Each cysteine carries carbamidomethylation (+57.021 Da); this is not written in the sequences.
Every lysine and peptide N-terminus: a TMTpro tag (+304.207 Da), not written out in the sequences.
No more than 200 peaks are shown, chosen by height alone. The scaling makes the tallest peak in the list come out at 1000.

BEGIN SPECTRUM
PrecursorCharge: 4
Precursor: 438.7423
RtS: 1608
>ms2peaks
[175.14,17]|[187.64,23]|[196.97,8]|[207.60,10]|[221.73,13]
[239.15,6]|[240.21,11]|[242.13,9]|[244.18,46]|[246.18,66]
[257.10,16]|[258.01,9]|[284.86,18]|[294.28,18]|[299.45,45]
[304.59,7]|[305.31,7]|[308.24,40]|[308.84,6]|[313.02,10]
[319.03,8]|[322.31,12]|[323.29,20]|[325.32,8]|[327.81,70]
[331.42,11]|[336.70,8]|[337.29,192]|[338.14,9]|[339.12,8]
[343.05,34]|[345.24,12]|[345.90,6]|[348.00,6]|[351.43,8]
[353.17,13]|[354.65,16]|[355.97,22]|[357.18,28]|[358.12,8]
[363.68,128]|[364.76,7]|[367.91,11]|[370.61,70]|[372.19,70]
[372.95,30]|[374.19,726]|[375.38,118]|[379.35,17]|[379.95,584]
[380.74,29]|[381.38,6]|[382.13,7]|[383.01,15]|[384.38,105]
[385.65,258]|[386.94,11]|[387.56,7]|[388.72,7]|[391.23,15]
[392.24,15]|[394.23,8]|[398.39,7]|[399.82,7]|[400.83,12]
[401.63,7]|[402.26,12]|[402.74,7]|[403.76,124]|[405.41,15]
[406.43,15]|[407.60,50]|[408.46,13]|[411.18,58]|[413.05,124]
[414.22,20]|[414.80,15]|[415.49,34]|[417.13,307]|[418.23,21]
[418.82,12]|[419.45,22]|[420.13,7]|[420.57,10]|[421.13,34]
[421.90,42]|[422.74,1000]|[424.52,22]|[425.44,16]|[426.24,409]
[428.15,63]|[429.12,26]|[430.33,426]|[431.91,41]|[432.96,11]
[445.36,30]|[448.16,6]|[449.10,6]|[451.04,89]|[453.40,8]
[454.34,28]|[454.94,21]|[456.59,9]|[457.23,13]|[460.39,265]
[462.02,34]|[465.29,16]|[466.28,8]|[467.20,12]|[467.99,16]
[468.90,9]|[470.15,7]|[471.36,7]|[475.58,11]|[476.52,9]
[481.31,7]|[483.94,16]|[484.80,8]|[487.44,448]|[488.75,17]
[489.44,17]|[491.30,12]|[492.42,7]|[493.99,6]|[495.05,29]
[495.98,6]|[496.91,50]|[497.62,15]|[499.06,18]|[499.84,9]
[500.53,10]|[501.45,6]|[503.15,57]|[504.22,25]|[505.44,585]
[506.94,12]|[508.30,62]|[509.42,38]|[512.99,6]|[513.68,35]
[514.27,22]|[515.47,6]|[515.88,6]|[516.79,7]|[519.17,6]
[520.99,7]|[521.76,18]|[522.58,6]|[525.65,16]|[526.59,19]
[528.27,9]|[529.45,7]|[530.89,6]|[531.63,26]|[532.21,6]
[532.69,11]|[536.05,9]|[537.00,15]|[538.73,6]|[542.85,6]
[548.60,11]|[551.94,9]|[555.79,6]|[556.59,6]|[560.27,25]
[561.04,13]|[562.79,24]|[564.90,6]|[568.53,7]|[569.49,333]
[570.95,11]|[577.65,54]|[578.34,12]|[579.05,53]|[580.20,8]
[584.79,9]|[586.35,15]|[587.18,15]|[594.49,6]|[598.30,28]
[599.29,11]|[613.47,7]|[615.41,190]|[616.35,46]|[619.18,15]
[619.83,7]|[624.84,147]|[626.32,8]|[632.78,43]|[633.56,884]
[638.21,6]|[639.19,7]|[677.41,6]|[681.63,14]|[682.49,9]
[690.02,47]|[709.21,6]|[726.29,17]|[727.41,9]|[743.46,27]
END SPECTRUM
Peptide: no reliable match

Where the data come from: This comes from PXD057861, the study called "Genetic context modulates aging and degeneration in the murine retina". Species sampled: Mus musculus. Recorded for this sample: material: retina; mixed conditions: nine mouse strains at 4, 12 and 18 months, both sexes, plus pooled carrier channel. The peptides result from digestion with trypsin. MS instrument: Orbitrap Eclipse | fragmentation: CID. Fragment tolerance: 0.5 m/z.